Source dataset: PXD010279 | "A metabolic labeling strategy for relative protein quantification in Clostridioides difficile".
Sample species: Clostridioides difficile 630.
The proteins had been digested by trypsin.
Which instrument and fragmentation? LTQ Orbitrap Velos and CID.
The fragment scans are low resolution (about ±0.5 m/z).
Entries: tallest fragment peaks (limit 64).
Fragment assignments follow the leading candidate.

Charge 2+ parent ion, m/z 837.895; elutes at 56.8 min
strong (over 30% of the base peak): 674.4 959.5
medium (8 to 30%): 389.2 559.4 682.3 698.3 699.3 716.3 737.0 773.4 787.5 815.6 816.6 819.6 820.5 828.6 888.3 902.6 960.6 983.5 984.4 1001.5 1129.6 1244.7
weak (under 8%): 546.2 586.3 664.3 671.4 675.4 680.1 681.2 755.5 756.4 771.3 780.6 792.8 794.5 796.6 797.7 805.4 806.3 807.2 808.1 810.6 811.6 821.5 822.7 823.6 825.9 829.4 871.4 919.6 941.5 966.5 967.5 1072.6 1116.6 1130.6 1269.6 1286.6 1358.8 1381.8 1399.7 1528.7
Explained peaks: 389.2 is y3 +IEK | 559.4 is y5 +GI | 674.4 is y6 +N(+0.98) | 787.5 is y7 +I | 902.6 is y8 +D | 959.5 is y9 +G | 1072.6 is y10 +I | 1129.6 is y11 +G | 1244.7 is y12 +D | 1358.8 is y13 +N | 680.1 is y13^2 | 737.0 is y14^2 +N | 780.6 is y15^2 +S | 546.2 is b5 | 716.3 is b7 +GI | 773.4 is b8 +G | 888.3 is b9 +D | 1001.5 is b10 +I | 1116.6 is b11 +N(+0.98) | 1286.6 is b13 +GI | 1399.7 is b14 +I | 1528.7 is b15 +E | 941.5 is y9-H2O | 586.3 is b6-NH3 | 698.3 is b7-H2O | 699.3 is b7-NH3 | 755.5 is b8-H2O | 871.4 is b9-NH3 | 983.5 is b10-H2O | 984.4 is b10-NH3 | 1269.6 is b13-NH3 | 1381.8 is b14-H2O | 675.4 is y6 M+1 | 960.6 is y9 M+1 | 1130.6 is y11 M+1
Plausible peptides:
1) DSNNDGIGDIN(+0.98)GIIEK (very strong, 99%)
Modified residues: deamidation on N11
Calculated monoisotopic mass: 1673.7744 Da
Explained intensity: 68%
Cleavages seen: 14 of 15
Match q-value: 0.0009
From protein: Trehalose-6-phosphate hydrolase (treA, Q184S7)
Residues: 20-35
Species: Clostridioides difficile
Neutral mass: 1673.775 Da
Order not shown by the fragments: G12-I13